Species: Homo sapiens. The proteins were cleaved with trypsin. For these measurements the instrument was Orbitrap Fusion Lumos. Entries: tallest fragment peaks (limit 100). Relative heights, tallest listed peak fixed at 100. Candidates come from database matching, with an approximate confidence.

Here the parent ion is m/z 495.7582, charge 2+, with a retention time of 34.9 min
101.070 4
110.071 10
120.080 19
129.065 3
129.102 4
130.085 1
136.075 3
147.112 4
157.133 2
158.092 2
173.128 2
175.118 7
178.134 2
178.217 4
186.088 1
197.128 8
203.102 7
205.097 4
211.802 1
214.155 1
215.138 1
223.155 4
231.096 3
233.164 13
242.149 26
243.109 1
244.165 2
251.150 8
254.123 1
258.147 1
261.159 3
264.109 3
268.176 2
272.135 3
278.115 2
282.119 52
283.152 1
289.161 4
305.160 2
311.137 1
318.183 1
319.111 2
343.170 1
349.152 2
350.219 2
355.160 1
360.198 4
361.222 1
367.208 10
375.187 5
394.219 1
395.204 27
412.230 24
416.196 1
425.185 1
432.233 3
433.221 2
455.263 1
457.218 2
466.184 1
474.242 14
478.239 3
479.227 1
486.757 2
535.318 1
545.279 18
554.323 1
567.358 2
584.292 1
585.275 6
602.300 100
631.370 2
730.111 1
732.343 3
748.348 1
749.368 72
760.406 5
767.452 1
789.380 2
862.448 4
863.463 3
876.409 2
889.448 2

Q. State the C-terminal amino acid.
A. R (arginine).

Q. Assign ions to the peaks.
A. 175.118 [y1 +R]; 289.161 [y2 +N]; 360.198 [y3 +A]; 474.242 [y4 +N]; 545.279 [y5 +A]; 602.300 [y6 +G]; 749.368 [y7 +F]; 375.187 [y7(2+)]; 862.448 [y8 +L]; 129.065 [b2 +GA]; 242.149 [b3 +L]; 158.092 [y1-NH3]; 272.135 [y2-NH3]; 343.170 [y3-NH3]; 457.218 [y4-NH3]; 585.275 [y6-NH3]; 732.343 [y7-NH3]; 101.070 [a2]; 214.155 [a3]; 486.757 [parent-H2O(2+)]; 186.088 [int(AN)]; 205.097 [int(FG)]; 233.164 [int(LF-CO)]; 243.109 [int(GAN)]; 261.159 [int(LF)]; 318.183 [int(LFG)]; 120.080 [imm F]

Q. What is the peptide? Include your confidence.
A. GALFGANANR, 99%

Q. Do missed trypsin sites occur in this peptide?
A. Zero.

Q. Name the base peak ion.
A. The peak at m/z 602.300 is y6: the last 6 residues (GANANR), charge 1+.

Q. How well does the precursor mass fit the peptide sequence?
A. Error -2.5 ppm vs. calculated m/z 495.7594.

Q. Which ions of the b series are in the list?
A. b2 and b3.